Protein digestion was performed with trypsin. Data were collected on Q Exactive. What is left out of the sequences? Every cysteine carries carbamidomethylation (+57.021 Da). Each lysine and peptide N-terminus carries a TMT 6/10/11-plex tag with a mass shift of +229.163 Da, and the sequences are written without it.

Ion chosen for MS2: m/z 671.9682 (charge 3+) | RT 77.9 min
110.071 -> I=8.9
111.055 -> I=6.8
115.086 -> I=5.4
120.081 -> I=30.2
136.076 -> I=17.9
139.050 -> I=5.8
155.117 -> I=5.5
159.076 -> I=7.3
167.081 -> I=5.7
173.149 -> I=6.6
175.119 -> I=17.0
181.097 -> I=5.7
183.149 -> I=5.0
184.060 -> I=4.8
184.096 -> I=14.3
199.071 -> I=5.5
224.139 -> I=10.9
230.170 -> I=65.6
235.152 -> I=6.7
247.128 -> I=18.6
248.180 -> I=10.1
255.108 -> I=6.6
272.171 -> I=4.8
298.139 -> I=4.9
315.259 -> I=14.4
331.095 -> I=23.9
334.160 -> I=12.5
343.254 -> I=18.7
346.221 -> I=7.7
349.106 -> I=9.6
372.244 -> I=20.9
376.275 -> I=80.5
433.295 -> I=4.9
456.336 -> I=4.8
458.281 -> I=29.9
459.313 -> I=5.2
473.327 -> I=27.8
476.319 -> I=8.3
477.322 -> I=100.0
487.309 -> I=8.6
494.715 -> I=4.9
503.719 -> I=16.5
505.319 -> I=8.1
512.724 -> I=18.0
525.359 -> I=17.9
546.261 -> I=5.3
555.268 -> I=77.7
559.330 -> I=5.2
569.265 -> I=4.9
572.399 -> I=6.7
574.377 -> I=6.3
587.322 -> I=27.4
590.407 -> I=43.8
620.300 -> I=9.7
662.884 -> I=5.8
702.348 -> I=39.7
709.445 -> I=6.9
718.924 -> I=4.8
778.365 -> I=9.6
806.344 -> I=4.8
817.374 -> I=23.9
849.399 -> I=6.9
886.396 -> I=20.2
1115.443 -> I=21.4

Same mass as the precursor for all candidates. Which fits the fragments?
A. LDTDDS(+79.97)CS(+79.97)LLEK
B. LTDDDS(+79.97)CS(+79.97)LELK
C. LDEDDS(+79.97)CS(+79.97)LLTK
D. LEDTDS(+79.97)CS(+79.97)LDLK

Result: C, LDEDDS(+79.97)CS(+79.97)LLTK.

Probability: 0.99
Annotated peaks: 230.170 (tag ion) | 315.259 (a1) | 343.254 (b1) | 376.275 (y1) | 458.281 (b2) | 459.313 (y2-H2O) | 477.322 (y2) | 559.330 (a3) | 572.399 (y3-H2O) | 587.322 (b3) | 590.407 (y3) | 702.348 (b4) | 817.374 (b5) | 886.396 (b6-H3PO4)